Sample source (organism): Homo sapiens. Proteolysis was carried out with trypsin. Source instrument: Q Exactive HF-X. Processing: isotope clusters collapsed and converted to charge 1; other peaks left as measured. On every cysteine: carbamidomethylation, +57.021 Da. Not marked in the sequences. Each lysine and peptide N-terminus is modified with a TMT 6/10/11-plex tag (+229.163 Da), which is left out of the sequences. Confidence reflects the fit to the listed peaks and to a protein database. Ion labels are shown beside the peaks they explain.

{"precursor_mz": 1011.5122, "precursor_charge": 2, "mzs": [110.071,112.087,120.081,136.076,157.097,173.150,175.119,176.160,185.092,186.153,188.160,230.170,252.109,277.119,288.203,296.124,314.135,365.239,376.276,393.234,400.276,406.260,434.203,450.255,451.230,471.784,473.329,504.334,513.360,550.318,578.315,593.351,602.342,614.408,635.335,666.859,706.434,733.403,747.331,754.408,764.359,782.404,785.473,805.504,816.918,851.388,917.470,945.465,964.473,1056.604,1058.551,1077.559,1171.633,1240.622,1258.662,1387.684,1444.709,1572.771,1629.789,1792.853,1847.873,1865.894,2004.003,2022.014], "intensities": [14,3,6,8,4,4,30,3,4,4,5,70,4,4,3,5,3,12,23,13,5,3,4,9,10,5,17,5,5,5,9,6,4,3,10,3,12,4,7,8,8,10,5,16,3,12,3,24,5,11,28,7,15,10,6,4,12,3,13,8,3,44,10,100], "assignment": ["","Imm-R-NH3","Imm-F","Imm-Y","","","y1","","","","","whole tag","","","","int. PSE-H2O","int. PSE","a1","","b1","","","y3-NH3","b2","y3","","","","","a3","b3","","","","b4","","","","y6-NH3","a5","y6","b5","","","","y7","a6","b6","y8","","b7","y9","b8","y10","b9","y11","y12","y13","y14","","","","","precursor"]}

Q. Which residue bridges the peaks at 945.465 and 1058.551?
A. Observed difference: 113.086. Matching residue: leucine or isoleucine (L/I). Residue mass: 113.084.

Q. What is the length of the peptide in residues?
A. 15 residues in total.

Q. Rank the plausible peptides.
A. YGQGFYLISPSEFER
Probability: 99%

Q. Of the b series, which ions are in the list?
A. b1, b2, b3, b4, b5, b6, b7, b8 and b9.

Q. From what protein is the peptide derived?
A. LLGL scribble cell polarity complex component 2 (LLGL2, Q6P1M3), residues 906 to 920.